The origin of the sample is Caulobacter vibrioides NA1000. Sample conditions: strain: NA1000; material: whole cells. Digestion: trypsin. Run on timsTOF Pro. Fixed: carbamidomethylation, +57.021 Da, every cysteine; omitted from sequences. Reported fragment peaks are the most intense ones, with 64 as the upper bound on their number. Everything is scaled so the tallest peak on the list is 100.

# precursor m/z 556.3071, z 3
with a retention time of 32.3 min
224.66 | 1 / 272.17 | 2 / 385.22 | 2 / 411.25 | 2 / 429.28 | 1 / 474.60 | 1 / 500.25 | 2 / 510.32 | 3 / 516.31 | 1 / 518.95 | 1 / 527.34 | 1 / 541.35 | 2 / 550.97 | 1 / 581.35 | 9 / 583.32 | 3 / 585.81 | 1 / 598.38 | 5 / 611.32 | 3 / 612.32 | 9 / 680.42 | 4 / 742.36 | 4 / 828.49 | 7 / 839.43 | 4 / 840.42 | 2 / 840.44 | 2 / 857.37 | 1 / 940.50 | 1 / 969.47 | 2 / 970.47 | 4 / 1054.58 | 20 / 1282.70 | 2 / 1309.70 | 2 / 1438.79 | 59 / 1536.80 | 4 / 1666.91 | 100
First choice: IDLRDPEMVAVRPR
Confidence: 0.98
Other contenders: none
Elemental formula: C71H123N23O21S | Monoisotopic mass: 1665.8985 Da | Explained intensity: 86% | Bond coverage: 7 of 13 | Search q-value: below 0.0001 | Taxon: Caulobacter vibrioides | Observed mass: 1665.899 Da | Order taken from the database: I1-D2, L3-D5, P6-E7, V11-R12, P13-R14
What each peak is: 272.17 = y2, 527.34 = y4, 598.38 = y5, 828.49 = y7, 1054.58 = y9, 1438.79 = y12, 839.43 = b7, 970.47 = b8, 411.25 = y3-NH3, 510.32 = y4-NH3, 581.35 = y5-NH3, 680.42 = y6-NH3, 940.50 = y8-NH3, 1536.80 = y13-NH3, 611.32 = b11-H2O²⁺, 1666.91 = parent, 385.22 = internal DLR, 500.25 = internal DLRD